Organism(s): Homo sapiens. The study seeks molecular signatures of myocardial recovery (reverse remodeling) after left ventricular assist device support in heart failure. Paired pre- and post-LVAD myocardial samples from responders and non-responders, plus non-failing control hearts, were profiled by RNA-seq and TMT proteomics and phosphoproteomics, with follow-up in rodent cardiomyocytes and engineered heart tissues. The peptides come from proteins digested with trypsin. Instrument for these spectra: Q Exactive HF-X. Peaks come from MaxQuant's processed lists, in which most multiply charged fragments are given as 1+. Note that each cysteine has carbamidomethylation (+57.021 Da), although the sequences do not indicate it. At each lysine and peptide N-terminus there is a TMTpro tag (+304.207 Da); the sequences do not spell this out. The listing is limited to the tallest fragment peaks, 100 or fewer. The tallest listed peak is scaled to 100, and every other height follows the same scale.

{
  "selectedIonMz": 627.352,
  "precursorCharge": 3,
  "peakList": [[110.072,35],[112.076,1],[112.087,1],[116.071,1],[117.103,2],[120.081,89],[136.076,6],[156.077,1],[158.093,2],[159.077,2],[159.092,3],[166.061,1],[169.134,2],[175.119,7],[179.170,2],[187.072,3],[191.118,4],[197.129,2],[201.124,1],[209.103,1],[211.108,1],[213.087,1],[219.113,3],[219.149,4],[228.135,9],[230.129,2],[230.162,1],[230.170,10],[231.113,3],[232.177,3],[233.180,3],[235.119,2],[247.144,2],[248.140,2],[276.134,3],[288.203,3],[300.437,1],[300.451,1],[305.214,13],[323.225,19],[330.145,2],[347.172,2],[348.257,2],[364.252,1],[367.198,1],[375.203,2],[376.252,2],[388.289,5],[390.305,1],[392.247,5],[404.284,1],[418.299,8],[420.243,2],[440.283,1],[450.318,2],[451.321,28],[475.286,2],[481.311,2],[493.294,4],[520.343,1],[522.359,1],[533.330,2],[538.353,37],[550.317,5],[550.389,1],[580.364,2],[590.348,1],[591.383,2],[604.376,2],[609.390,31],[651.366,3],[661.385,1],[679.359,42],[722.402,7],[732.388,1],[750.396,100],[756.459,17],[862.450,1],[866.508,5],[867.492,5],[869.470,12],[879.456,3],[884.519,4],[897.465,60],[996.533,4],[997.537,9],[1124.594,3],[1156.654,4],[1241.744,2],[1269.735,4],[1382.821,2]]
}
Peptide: STGEAFVQFASK - 99%
PTMs: only the fixed ones | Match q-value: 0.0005 | Precursor neutral mass: 1879.034 Da | Residues whose order the peaks leave open: none
Fragment annotation: 750.396 (b5) | 120.081 (imm. F) | 897.465 (b6) | 679.359 (b4) | 538.353 (y2) | 609.390 (y3) | 451.321 (y1) | 756.459 (y4) | 305.214 (tag ion) | 869.470 (a6) | 228.135 (VQ internal) | 722.402 (a5) | 550.317 (b3) | 866.508 (y5-H2O) | 392.247 (b1) | 867.492 (y5-NH3) | 996.533 (b7) | 884.519 (y5) | 191.118 (AF-CO internal) | 219.149 (FV-CO internal) | 493.294 (b2) | 1124.594 (b8) | 219.113 (AF internal) | 879.456 (b6-H2O) | 276.134 (QF internal) | 651.366 (a4) | 187.072 (GE internal) | 347.172 (QFA internal) | 248.140 (QF-CO internal) | 159.077 (TG internal) | 247.144 (FV internal) | 475.286 (b2-H2O) | 375.203 (FVQ internal) | 591.383 (y3-H2O) | 520.343 (y2-H2O) | 364.252 (a1) | 732.388 (b5-H2O)